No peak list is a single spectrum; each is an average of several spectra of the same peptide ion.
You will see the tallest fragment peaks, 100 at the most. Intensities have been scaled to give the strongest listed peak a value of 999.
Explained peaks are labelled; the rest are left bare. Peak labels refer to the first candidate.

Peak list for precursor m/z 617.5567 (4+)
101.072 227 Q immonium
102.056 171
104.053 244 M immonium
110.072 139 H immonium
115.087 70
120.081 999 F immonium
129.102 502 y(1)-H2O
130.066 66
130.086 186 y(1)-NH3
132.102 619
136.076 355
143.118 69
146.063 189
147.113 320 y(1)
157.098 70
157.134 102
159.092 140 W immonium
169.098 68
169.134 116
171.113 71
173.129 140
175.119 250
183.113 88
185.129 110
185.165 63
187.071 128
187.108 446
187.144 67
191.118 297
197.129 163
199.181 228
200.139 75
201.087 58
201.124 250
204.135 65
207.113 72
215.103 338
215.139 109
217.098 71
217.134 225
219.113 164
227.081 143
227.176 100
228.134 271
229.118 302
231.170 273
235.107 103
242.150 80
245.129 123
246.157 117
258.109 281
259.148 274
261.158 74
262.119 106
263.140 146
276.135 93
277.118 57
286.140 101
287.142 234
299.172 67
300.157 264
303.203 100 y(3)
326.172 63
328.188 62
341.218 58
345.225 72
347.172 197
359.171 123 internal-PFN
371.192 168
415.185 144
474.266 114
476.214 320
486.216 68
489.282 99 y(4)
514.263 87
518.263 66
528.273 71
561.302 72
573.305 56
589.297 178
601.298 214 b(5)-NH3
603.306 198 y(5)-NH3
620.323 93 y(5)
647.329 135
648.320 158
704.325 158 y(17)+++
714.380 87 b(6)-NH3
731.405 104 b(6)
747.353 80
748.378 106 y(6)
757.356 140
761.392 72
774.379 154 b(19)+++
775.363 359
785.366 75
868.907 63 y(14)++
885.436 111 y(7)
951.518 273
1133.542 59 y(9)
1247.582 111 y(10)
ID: DKLFNLPFNMNTFHQMWGVK, firm, 98%
PTMs: none; Bond coverage: 10 of 19; Species: Escherichia coli

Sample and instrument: The sample material stems from Escherichia coli. Method used for fragmentation: HCD.